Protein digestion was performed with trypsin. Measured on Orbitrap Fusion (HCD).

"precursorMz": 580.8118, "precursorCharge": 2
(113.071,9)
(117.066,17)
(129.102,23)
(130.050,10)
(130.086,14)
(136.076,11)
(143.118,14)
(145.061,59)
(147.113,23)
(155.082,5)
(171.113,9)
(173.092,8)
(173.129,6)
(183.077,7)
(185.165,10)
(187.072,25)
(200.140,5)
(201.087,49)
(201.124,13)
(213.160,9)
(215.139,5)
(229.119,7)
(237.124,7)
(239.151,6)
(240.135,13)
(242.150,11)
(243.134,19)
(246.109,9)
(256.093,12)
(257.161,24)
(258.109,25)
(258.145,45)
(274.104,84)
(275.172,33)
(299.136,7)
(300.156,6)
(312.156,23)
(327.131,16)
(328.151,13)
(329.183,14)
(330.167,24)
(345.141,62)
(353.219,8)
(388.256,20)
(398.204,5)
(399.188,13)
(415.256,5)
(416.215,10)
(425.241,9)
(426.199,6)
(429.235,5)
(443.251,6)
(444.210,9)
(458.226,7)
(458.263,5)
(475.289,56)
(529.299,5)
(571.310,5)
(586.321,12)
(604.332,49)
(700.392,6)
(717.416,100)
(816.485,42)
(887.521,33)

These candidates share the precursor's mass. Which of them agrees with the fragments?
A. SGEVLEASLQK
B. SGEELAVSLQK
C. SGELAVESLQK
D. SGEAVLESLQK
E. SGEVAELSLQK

Candidate D, SGEAVLESLQK. Matched b and y ions: 7 for A, 7 for B, 9 for C, 12 for D and 9 for E.

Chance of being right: 99%
Ion assignments: y6 717.42; b3 274.10; b4 345.14; b2 145.06; y4 475.29; int EA 201.09; y5 604.33; y2-NH3 258.15; y7 816.49; y8 887.52; y2 275.17; int GE 187.07; int GEA 258.11; y2-H2O 257.16; int LES 330.17; int LES-H2O 312.16; y1 147.11; y1-H2O 129.10; y3 388.26; int LE 243.13; a2 117.07; b4-H2O 327.13; y1-NH3 130.09; int AV-CO 143.12; int SLQ 329.18; int SL 201.12; y5-H2O 586.32; b3-H2O 256.09; int LQ 242.15; int VL-CO 185.17; a5 416.22; b5 444.21; int VL 213.16; a3 246.11; int AV 171.11; int EA-CO 173.09; int ESLQ 458.23; int EA-H2O 183.08; int SL-CO 173.13; b5-H2O 426.20; y6-NH3 700.39; int LESL 443.25; int EAV 300.16; y4-NH3 458.26; int LE-CO 215.14; int VLES 429.24